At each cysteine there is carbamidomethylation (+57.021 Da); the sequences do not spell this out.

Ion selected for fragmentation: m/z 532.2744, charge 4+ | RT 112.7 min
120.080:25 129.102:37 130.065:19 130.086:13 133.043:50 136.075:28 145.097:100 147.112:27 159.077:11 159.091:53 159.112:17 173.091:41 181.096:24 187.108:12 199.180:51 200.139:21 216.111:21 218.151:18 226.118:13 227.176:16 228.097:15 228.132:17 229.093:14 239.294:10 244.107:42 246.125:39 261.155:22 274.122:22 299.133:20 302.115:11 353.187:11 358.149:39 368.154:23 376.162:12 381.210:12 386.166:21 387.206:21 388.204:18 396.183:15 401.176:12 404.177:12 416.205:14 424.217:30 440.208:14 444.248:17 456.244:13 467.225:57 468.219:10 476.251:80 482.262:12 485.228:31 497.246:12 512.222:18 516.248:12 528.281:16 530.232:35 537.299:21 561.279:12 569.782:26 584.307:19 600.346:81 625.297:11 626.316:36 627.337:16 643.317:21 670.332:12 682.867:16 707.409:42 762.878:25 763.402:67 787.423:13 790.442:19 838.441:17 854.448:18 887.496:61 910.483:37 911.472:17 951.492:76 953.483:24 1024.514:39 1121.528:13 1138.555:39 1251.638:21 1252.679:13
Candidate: SGTASVVCLLNNFYPREAK - secure
Mods: only the fixed ones
Precursor mass error: +2.8 ppm
Matched intensity: 35%
Cleavages seen: 11 of 18
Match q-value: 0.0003
Interpreted peaks:
  120.080 imm(F)
  129.102 y1-H2O
  130.086 y1-NH3
  133.043 imm(C(cam))
  136.075 imm(Y)
  147.112 y1
  200.139 y2-H2O
  218.151 y2
  228.097 b3-H2O
  299.133 b4-H2O
  386.166 b5-H2O
  387.206 int CLL
  404.177 b5
  485.228 b6-H2O
  569.782 y9^2
  584.307 b7-H2O
  600.346 y5
  626.316 y10^2
  682.867 y11^2
  762.878 y12^2
  763.402 y6
  910.483 y7
  1024.514 y8
  1121.528 y9-NH3
  1138.555 y9
  1251.638 y10

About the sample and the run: The sample originates from Homo sapiens. Conditions of this sample: material: L-PRF conditioned medium; extract: conditioned medium, 3 kDa ultrafiltration. The peptides come from proteins digested with trypsin. Fragment spectra were generated by HCD and measured on LTQ Orbitrap Elite.